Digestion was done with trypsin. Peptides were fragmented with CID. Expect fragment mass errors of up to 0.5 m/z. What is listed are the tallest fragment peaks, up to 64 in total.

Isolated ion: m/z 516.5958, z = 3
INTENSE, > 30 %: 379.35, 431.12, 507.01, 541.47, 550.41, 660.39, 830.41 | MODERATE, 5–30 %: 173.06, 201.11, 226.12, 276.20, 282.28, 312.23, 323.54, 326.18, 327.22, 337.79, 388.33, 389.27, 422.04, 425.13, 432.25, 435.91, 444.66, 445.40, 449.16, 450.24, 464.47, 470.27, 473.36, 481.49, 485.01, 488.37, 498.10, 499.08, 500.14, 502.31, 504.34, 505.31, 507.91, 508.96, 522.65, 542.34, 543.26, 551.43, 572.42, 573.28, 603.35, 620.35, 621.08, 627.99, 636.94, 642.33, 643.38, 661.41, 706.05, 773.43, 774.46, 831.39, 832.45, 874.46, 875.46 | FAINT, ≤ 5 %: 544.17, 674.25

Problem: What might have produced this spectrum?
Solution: {"HC[Propionamide]HPQTIGVVETR": 0.90}

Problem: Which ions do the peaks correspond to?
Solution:
mz,ion
276.20,y2
312.23,b2
337.79,b5(2+)
379.35,b6-18(2+)
388.33,b6(2+)
431.12,b3-18
432.25,b3-18 iso1
435.91,b7-18(2+)
444.66,b7(2+)
449.16,b3
450.24,b3 iso1
473.36,b8(2+)
504.34,y4
541.47,y10-18(2+)
550.41,y10(2+)
572.42,b10(2+)
603.35,y5
627.99,b11-18(2+)
636.94,b11(2+)
642.33,y6-18
660.39,y6
661.41,y6 iso1
674.25,b5
706.05,y12(2+)
773.43,y7
774.46,y7 iso1
874.46,y8
875.46,y8 iso1

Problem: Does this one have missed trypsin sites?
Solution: No site was missed.